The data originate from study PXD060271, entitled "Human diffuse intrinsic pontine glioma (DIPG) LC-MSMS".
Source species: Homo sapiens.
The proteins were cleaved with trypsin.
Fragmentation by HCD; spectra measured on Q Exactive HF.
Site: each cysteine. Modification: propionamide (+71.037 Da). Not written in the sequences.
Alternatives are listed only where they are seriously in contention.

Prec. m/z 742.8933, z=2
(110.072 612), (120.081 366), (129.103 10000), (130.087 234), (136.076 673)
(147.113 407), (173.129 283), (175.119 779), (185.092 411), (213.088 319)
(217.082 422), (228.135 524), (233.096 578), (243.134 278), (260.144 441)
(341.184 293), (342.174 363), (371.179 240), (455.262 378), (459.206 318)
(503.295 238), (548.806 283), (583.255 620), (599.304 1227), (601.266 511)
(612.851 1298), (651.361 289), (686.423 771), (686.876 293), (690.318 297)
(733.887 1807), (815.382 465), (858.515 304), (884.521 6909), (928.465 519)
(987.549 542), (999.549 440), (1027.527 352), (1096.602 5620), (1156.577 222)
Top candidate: EMKPDPTPLLTSR
Assignment confidence: 0.99
Modified residues: none | Formula: C64H109N17O21S | Theoretical neutral mass: 1483.7705 Da | Error: +1.1 ppm | Matched intensity: 52% | Cleavages seen: 6 of 12 | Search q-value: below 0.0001
Annotation:
(110.072 612) "?", (120.081 366) "?", (129.103 10000) "?", (130.087 234) "?", (136.076 673) "?"
(147.113 407) "?", (173.129 283) "?", (175.119 779) "y1", (185.092 411) "PD-CO internal", (213.088 319) "PD internal"
(217.082 422) "?", (228.135 524) "?", (233.096 578) "a2", (243.134 278) "?", (260.144 441) "MK internal"
(341.184 293) "KPD internal", (342.174 363) "?", (371.179 240) "b3-H2O", (455.262 378) "?", (459.206 318) "?"
(503.295 238) "?", (548.806 283) "y10++", (583.255 620) "b5-H2O", (599.304 1227) "?", (601.266 511) "b5"
(612.851 1298) "y11++", (651.361 289) "?", (686.423 771) "y6", (686.876 293) "?", (690.318 297) "?"
(733.887 1807) "precursor-H2O++", (815.382 465) "?", (858.515 304) "?", (884.521 6909) "y8", (928.465 519) "?"
(987.549 542) "?", (999.549 440) "y9", (1027.527 352) "?", (1096.602 5620) "y10", (1156.577 222) "?"